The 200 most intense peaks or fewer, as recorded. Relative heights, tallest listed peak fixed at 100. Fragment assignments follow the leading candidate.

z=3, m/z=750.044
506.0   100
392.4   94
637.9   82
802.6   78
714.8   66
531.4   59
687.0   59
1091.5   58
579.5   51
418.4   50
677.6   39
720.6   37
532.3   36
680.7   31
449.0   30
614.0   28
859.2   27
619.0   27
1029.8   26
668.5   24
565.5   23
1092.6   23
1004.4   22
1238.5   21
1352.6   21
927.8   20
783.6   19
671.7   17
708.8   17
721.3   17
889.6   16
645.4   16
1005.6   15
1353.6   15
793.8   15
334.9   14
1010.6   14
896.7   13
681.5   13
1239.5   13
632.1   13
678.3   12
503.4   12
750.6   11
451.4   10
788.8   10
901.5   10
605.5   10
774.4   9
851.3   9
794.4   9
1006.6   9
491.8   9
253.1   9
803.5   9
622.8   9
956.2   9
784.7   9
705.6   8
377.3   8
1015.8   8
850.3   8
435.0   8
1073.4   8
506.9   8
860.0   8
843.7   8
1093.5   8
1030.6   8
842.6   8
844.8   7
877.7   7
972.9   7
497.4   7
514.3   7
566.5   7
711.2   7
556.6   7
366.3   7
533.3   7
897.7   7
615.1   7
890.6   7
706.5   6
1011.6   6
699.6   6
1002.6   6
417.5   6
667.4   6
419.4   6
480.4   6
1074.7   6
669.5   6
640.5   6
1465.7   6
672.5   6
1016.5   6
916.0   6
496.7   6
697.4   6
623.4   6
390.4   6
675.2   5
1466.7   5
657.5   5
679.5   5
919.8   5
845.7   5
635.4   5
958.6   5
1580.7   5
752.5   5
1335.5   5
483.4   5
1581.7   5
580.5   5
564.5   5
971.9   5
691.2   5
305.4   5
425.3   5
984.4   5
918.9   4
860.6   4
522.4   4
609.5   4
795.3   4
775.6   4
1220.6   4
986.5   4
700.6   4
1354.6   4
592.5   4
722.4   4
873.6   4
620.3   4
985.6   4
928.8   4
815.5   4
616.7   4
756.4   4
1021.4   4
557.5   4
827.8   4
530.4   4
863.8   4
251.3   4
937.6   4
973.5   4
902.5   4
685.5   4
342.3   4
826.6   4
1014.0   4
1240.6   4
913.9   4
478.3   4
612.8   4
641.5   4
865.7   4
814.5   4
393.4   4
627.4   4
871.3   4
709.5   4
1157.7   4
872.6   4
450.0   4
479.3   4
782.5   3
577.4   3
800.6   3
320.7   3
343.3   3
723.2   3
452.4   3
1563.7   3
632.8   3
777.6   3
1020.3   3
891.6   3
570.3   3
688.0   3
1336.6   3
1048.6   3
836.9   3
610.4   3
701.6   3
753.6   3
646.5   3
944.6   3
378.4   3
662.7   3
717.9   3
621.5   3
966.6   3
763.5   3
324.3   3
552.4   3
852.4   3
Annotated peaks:
532.3,y5
645.4,y6 +I
774.4,y7 +E
889.6,y8 +D
1004.4,y9 +D
1091.5,y10 +S
1238.5,y11 +F
1352.6,y12 +N
1465.7,y13 +L
1580.7,y14 +D
418.4,b1 +(+304.21)-L
531.4,b2 +L
668.5,b3 +H
334.9,b3^2
783.6,b4 +D
392.4,b4^2
896.7,b5 +L
449.0,b5^2
1010.6,b6 +N
506.0,b6^2
1157.7,b7 +F
579.5,b7^2
622.8,b8^2 +S
680.7,b9^2 +D
802.6,b11^2 +DE
927.8,b13^2 +IH
619.0,b13^3
956.2,b14^2 +G
637.9,b14^3
1029.8,b15^2 +F
687.0,b15^3
720.6,b16^3 +T
377.3,y4-H2O
756.4,y7-H2O
614.0,b8-H2O^2
671.7,b9-H2O^2
503.4,a2
640.5,a3
859.2,b12^2 or y15^2
419.4,b1 13C
533.3,y5 13C
646.5,y6 13C
669.5,b3 13C
775.6,y7 13C
784.7,b4 13C
890.6,y8 13C
897.7,b5 13C
1005.6,y9 13C
1011.6,b6 13C
1092.6,y10 13C
1239.5,y11 13C
1353.6,y12 13C
1466.7,y13 13C
1581.7,y14 13C
First choice: (+304.21)-LLHDLNFSDDEIHGFTA
How sure: 0.99
PTMs: an iTRAQ 8-plex tag on the N-terminus
Theoretical neutral mass: 2247.1115 Da
Intensity explained: 58%
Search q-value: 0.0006
Source protein: Cytochrome b5 reductase 4 (Cyb5r4, Q68EJ0)
Residues: 504-520
Residues the ladder does not order: none

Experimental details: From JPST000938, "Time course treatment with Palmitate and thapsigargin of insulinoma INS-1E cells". The sample analysed here came from Rattus rattus. The sample: material: INS-1E insulinoma cells; strain: INS-1E. Proteins were cut into peptides with trypsin. Peptides were fragmented with CID and the spectra were recorded on LTQ Orbitrap Velos. Fragment m/z values are accurate only to about 0.5.